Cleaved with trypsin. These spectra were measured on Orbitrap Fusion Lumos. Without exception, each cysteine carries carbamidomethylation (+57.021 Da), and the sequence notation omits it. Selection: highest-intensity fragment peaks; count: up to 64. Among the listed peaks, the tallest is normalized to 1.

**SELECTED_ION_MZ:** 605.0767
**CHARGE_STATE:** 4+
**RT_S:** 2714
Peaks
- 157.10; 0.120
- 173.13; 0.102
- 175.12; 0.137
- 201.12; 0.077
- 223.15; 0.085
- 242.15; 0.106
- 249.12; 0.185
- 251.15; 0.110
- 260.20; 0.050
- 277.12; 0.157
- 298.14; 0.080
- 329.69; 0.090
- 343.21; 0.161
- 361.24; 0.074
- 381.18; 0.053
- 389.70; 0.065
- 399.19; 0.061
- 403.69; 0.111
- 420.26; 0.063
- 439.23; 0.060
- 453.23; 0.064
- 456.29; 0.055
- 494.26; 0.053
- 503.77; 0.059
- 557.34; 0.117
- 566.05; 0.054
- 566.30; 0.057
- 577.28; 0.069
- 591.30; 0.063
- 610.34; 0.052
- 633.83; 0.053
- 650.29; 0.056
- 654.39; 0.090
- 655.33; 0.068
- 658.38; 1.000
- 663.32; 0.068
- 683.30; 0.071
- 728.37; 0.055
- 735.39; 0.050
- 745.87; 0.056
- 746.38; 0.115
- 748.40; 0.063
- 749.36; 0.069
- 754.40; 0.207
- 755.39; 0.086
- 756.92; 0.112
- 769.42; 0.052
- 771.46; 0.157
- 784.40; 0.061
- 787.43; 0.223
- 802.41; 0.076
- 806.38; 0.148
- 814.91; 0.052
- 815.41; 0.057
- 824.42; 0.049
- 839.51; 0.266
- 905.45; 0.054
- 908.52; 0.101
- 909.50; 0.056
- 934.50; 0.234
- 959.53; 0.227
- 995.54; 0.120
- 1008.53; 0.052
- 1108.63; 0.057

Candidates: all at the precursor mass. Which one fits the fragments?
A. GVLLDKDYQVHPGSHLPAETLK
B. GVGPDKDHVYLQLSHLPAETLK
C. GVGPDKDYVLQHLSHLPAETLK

Option B. Count of matched b and y ions: 12 for A, 20 for B and 14 for C.

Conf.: very high
Annotation: 157.10 (b2); 173.13 (int. LS-CO); 201.12 (int. LS); 223.15 (int. HL-CO); 242.15 (int. LQ); 251.15 (int. HL); 260.20 (y2); 298.14 (int. PAE); 329.69 (y6++); 361.24 (y3); 399.19 (int. PAET); 403.69 (b8++); 453.23 (b9++); 566.05 (y20++++); 566.30 (y20++++ iso1); 591.30 (b11++); 610.34 (y11-NH3++); 655.33 (b12++); 658.38 (y6); 735.39 (y19+++); 746.38 (b14-H2O++); 748.40 (y13-NH3++); 754.40 (y20+++); 755.39 (b14++); 756.92 (y13++); 771.46 (y7); 787.43 (y21+++); 806.38 (b8); 814.91 (b15-H2O++); 815.41 (b15-NH3++); 905.45 (b9); 908.52 (y8); 995.54 (y9); 1108.63 (y10)